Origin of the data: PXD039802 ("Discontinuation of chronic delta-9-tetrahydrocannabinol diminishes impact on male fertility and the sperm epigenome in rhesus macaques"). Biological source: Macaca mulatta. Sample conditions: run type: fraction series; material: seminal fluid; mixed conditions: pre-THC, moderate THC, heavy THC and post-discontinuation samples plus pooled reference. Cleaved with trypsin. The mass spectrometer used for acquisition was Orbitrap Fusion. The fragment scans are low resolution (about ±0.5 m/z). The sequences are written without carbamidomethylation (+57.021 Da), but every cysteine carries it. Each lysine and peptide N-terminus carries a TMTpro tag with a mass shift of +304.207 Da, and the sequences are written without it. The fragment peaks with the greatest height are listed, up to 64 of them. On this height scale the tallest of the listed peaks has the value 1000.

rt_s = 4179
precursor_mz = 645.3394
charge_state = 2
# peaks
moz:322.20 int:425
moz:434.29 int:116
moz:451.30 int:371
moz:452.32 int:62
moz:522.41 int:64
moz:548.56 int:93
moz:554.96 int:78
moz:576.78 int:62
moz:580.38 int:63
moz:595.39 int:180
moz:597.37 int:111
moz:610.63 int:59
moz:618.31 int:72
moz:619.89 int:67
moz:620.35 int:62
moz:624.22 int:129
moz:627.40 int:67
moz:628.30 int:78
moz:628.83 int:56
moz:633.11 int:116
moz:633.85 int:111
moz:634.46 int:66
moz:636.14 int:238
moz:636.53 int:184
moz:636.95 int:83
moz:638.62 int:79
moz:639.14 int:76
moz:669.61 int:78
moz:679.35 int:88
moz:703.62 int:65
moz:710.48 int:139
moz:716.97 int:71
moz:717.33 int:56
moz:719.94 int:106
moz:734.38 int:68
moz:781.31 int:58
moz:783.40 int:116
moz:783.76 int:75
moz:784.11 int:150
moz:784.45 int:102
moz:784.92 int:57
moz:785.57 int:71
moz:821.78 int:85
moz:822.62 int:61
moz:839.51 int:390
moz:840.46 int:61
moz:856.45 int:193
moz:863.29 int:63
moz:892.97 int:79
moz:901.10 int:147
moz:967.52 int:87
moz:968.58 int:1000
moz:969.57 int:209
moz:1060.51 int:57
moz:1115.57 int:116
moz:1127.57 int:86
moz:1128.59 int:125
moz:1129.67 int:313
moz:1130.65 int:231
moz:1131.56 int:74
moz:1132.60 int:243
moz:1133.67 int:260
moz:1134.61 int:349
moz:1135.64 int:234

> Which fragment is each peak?
322.20 (y2), 451.30 (y3), 856.45 (y6), 434.29 (b1), 597.37 (b2), 710.48 (b3), 839.51 (b4), 968.58 (b5), 1115.57 (b6), 636.53 (precursor-H2O²⁺), 452.32 (y3+i), 840.46 (b4+i), 969.57 (b5+i)

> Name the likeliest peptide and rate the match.
EYLEEFR
Confidence: firm

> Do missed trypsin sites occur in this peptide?
It has none.

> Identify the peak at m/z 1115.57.
The identity of the m/z 1115.57 peak is b6: the first 6 residues (EYLEEF), charge 1+.

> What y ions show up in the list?
y2, y3 and y6.